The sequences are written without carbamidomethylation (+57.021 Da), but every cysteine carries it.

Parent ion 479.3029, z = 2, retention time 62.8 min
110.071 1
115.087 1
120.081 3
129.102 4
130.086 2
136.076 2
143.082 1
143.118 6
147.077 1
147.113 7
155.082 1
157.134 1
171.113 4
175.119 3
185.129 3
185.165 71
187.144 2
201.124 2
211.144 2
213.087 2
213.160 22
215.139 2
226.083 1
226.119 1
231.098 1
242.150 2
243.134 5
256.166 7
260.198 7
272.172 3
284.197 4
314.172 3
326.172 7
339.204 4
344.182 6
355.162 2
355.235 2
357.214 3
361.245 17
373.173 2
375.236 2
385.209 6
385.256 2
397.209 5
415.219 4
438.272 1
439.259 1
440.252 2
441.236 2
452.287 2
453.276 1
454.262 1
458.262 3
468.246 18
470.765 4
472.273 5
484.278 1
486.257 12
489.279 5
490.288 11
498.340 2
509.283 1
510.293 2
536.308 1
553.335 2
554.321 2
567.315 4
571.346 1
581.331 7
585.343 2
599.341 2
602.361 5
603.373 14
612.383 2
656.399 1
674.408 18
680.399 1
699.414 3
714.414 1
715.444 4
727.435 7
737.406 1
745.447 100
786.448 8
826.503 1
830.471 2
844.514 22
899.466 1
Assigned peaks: 147.113 y1 +K, 260.198 y2 +I, 361.245 y3 +T, 490.288 y4 +E, 603.373 y5 +L, 674.408 y6 +A, 745.447 y7 +A, 844.514 y8 +V, 213.160 b2 +IV, 284.197 b3 +A, 355.235 b4 +A, 129.102 y1-H2O, 130.086 y1-NH3, 472.273 y4-H2O, 656.399 y6-H2O, 727.435 y7-H2O, 826.503 y8-H2O, 680.399 b7-H2O, 185.165 a2, 115.087 internal AA-CO, 143.082 internal AA, 143.118 internal VA-CO, 157.134 internal AL-CO, 171.113 internal VA, 185.129 internal AL, 187.144 internal TI-CO, 213.087 internal ET-H2O, 215.139 internal TI, 231.098 internal ET, 242.150 internal VAA, 243.134 internal LE, 256.166 internal AAL, 314.172 internal ALE, 326.172 internal LET-H2O, 344.182 internal LET, 385.209 internal AALE, 415.219 internal ALET
Likeliest peptide: IVAALETIK
Reliability: very strong, 99%
Modified residues: none; Calculated mass: 956.5906 Da; Bonds covered: 8 of 8; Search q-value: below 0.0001

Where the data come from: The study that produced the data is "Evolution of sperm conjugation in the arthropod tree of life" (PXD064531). Enzyme: trypsin. What were the spectra measured on? Orbitrap Fusion Lumos.